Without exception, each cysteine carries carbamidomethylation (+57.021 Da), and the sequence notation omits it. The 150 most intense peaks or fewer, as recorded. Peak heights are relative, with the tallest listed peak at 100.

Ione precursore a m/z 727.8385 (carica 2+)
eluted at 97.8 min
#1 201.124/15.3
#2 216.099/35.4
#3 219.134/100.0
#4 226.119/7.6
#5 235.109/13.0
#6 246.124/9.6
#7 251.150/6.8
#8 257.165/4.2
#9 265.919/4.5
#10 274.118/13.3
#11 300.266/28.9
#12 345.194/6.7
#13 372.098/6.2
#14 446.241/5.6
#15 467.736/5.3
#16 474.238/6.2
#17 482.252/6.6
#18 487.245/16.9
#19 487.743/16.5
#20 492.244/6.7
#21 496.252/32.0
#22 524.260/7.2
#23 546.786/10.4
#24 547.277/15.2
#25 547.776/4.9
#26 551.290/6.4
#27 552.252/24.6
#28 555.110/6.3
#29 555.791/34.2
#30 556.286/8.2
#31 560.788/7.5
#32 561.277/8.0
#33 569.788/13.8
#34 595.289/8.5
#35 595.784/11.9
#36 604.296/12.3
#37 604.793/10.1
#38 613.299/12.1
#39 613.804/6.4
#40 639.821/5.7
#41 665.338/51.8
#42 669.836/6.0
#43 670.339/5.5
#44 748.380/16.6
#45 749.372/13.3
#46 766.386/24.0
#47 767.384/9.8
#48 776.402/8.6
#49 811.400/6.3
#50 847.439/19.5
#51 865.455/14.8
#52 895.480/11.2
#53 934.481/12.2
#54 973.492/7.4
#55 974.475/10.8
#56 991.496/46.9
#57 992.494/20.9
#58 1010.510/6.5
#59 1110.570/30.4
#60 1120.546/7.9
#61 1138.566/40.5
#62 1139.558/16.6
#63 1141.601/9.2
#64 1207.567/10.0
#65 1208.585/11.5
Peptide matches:
- NTAQHLTVS[Phospho]GFSL	confident, 99%
Modifications: phosphorylation on S9; Formula: C60H96N17O23P; Theoretical neutral mass: 1453.6603 Da; Explained intensity: 56%; Protein match: Serine/threonine-protein kinase greatwall (MASTL, Q96GX5); Position in protein: 867-879; Taxon: Homo sapiens
Ion assignments: 219.134 is y2+, 216.099 is b2+, 552.252 is b5+, 665.338 is b6+, 766.386 is b7+, 865.455 is b8+, 201.124 is y2-H2O+, 492.244 is y5-H3PO4+, 1141.601 is y11-H3PO4+, 748.380 is b7-H2O+, 847.439 is b8-H2O+, 934.481 is b9-H3PO4+, 991.496 is b10-H3PO4+, 496.252 is b10-H3PO4++, 1138.566 is b11-H3PO4+, 569.788 is b11-H3PO4++, 613.299 is b12-H3PO4++, 524.260 is a5+, 235.109 is internal-FS, 251.150 is internal-HL, 372.098 is internal-S[Phospho]GF, 613.804 is b12-H3PO4++ isotope, 767.384 is b7+ isotope, 992.494 is b10-H3PO4+ isotope

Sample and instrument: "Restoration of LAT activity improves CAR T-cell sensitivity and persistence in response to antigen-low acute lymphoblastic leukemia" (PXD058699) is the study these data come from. This one is from Homo sapiens. Protease for the digest: trypsin. For these measurements the instrument was Q Exactive HF-X and fragmentation was done by HCD.